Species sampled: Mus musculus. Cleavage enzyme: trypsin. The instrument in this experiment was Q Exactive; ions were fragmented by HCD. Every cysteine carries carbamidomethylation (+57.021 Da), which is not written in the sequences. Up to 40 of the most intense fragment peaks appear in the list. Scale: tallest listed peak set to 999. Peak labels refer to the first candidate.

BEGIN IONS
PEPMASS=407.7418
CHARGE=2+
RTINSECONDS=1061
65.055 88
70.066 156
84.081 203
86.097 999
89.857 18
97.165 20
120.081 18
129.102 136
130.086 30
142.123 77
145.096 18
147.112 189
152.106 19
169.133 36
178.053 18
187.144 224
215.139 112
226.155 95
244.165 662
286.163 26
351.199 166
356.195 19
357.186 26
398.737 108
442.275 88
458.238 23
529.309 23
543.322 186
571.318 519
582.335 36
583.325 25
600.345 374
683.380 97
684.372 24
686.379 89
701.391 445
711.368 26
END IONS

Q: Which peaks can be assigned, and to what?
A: 86.097: immonium L/I, 244.165: y2, 571.318: b5, 701.391: y6, 600.345: y5, 187.144: a2, 84.081: immonium K-NH3, 147.112: y1, 543.322: a5, 351.199: y6++, 70.066: immonium P, 129.102: y1-H2O, 215.139: b2, 398.737: precursor-H2O++, 683.380: y6-H2O, 226.155: y2-H2O, 442.275: b4, 582.335: y5-H2O, 130.086: y1-NH3, 286.163: b5++, 357.186: int ARE, 583.325: y5-NH3, 684.372: y6-NH3, 529.309: y4, 458.238: int TARE

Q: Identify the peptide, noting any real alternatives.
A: LTAREPK
Posterior probability: 99%

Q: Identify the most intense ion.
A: For m/z 86.097, the assignment is immonium L/I: the immonium ion of leucine or isoleucine.

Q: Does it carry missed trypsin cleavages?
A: 1 (after R4).

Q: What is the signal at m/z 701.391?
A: Ion: y6. m/z: 701.391. Corresponds to the last 6 residues (TAREPK), charge 1+.

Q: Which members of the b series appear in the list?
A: b2, b4 and b5.